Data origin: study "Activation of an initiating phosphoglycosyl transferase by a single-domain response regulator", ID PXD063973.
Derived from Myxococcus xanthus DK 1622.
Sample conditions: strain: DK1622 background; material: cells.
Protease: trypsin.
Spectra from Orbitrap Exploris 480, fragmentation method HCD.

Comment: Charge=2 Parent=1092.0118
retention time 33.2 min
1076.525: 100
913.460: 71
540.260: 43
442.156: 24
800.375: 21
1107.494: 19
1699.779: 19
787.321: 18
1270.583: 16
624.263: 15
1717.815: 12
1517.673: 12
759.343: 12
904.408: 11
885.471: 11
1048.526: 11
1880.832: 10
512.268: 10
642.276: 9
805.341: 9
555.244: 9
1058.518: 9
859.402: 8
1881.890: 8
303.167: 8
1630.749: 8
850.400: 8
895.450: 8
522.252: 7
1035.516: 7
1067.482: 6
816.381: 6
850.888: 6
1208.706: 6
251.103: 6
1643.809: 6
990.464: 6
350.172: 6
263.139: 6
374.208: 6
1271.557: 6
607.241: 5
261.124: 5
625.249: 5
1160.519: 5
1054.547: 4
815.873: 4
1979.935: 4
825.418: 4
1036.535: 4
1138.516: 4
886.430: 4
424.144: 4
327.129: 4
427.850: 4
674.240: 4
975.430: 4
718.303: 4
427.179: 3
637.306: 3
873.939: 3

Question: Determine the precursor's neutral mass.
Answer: First m/z − 1.00728, then × 2: 2182.009 Da.

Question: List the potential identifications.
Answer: HTMGLPYIYPDNDLSYVAN 99%

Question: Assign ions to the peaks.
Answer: 251.103: internal SY | 261.124: internal PY | 263.139: internal YV | 303.167: y3 | 327.129: internal PDN | 350.172: internal SYV | 374.208: internal LPY | 427.179: b4 | 442.156: internal PDND | 512.268: a5 | 522.252: b5-H2O | 540.260: b5 | 555.244: internal PDNDL | 637.306: b6 | 642.276: internal PDNDLS | 759.343: b13++ | 800.375: b7 | 815.873: b14++ | 816.381: b14++ isotope | 850.400: b15-H2O++ | 850.888: b15-NH3++ | 859.402: b15++ | 885.471: a8 | 895.450: b8-H2O | 913.460: b8 | 990.464: b17++ | 1048.526: a9 | 1058.518: b9-H2O | 1076.525: b9 | 1107.494: y10 | 1270.583: y11 | 1517.673: b13 | 1630.749: b14 | 1699.779: b15-H2O | 1717.815: b15 | 1880.832: b16 | 1979.935: b17

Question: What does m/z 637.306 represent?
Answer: At m/z 637.306 the ion is b6, which denotes the first 6 residues (HTMGLP), charge 1+.

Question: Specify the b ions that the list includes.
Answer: b4, b5, b6, b7, b8, b9, b13, b14, b15, b16 and b17.

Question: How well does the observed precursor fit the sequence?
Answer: Computed m/z 1092.0093, giving +2.3 ppm error.